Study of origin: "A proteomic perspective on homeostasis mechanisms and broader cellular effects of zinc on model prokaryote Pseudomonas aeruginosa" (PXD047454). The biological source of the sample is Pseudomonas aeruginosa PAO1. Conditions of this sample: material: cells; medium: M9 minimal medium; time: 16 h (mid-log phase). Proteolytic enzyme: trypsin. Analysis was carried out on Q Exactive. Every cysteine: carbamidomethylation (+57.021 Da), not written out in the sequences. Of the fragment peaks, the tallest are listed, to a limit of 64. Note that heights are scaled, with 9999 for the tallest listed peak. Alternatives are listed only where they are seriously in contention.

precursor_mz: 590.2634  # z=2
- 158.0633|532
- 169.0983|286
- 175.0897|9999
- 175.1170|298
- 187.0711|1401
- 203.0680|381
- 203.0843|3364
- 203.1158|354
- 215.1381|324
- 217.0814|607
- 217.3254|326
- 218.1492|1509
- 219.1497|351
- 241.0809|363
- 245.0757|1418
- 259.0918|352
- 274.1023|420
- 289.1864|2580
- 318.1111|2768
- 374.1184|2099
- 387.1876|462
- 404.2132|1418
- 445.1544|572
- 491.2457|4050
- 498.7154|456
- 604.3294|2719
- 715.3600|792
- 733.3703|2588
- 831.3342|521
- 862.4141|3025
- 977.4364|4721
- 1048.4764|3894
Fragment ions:
  175.0897 a2
  977.4364 y9
  491.2457 y5
  1048.4764 y10
  203.0843 b2
  862.4141 y8
  318.1111 b3
  604.3294 y6
  733.3703 y7
  289.1864 y3
  374.1184 internal DEE
  218.1492 y2
  245.0757 internal DE
  404.2132 y4
  187.0711 internal AD
  715.3600 y7-H2O
  217.0814 internal DE-CO
  445.1544 internal ADEE
  387.1876 y4-NH3
  274.1023 internal SDA
  203.0680 internal SD
  241.0809 internal EE-H2O
  259.0918 internal EE
ID: MADEELSDAAK (firm, 99%)
Modifications: none
Chemical formula: C47H78N12O21S
Calculated mass: 1178.5125 Da
Mass error: -0.2 ppm
Share of listed intensity explained: 94%
Backbone bonds with an ion: 9 of 10
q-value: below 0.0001
Protein match: non-specific serine/threonine protein kinase (PA4673.16, C6JW54)
Protein positions: 160-170
Stretches of unproven order: A10-K11